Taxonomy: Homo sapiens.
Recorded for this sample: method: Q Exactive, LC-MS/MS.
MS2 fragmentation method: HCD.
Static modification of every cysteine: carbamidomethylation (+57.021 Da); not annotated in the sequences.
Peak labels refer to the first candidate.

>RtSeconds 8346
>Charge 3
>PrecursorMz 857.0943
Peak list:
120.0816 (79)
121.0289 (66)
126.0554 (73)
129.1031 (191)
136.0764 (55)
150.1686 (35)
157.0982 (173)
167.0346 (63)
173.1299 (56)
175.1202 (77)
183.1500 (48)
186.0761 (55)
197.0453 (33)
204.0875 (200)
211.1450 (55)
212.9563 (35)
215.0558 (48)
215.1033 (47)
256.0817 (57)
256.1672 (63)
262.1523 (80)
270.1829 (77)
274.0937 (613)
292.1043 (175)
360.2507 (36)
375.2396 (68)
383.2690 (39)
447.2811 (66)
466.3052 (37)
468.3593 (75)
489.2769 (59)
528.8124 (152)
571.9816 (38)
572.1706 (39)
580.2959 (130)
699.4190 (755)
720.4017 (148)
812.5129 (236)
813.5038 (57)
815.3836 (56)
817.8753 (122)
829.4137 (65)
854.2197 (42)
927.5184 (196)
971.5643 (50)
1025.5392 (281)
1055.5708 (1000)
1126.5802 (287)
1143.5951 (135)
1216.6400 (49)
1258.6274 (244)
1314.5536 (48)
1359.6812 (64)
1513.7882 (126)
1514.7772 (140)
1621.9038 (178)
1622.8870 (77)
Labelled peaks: 175.1202 [y1 +R]; 262.1523 [y2 +S]; 375.2396 [y3 +I]; 489.2769 [y4 +N]; 699.4190 [y6 +PL]; 812.5129 [y7 +L]; 927.5184 [y8 +D]; 1143.5951 [y10 +SE]; 1258.6274 [y11 +D]; 1513.7882 [y14 +GVV]; 1126.5802 [y10-NH3]; 256.1672 [internal GVV]; 120.0816 [Imm-F]; 136.0764 [Imm-Y]
Match: [+42.0106]-PEYLNFIHGVVDSEDLPLNISR (high, 90%)
Modified residues: acetylation on the N-terminus
Formula: C116H177N29O37
Monoisotopic mass: 2568.2860 Da
Matched intensity: 33%
Backbone bonds with an ion: 10 of 21
From protein: Putative heat shock protein HSP 90-beta-3 (HSP90AB3P, Q58FF7)
Protein positions: 313-334
Protein's organism: Homo sapiens